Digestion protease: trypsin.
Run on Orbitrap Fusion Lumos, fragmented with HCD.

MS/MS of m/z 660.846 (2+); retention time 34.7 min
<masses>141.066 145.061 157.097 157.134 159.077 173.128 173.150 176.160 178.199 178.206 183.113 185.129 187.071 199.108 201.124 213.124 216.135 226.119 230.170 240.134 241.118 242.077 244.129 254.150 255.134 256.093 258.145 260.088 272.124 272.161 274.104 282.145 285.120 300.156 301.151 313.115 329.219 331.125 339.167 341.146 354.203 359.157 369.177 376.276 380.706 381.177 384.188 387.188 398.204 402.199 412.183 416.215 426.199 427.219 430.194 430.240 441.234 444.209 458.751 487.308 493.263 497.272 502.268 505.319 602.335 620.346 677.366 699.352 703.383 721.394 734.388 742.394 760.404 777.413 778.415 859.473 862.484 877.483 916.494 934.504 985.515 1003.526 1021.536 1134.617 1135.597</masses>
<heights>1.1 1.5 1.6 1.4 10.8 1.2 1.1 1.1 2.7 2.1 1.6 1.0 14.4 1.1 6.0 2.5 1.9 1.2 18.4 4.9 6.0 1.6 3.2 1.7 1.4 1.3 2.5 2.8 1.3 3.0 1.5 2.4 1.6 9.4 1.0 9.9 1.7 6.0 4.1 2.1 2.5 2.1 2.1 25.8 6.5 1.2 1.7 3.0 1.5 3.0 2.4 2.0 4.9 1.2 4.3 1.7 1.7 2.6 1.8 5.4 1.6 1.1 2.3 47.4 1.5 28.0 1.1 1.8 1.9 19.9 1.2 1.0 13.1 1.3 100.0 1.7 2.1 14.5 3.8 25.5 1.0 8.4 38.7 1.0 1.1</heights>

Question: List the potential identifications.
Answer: DAISGVGTDEK(tmt) (0.99)

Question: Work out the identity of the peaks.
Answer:
int. SG 145.061
int. GV 157.097
int. AI-CO 157.134
a2 159.077
int. IS-CO 173.128
int. IS-H2O 183.113
int. AI 185.129
b2 187.071
int. IS 201.124
int. SGV-H2O 226.119
whole tag 230.170
int. ISG-H2O 240.134
int. SGV 244.129
int. GTD-H2O 256.093
int. ISG 258.145
a3 272.161
int. GTD 274.104
b3-H2O 282.145
b3 300.156
int. SGVG 301.151
b4-H2O 369.177
y1 376.276
y5-H2O^2 380.706
b4 387.188
a5 416.215
b5-H2O 426.199
y6-H2O^2 430.240
b5 444.209
y7-H2O^2 458.751
y2-H2O 487.308
y8-H2O^2 502.268
y2 505.319
y3-H2O 602.335
y3 620.346
y4-H2O 703.383
y4 721.394
y5-H2O 760.404
y5 778.415
y6-H2O 859.473
y6 877.483
y7-H2O 916.494
y7 934.504
y8-H2O 1003.526
y8 1021.536
y9 1134.617

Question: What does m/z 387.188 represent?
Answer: At m/z 387.188: b4, corresponding to the first 4 residues (DAIS), charge 1+.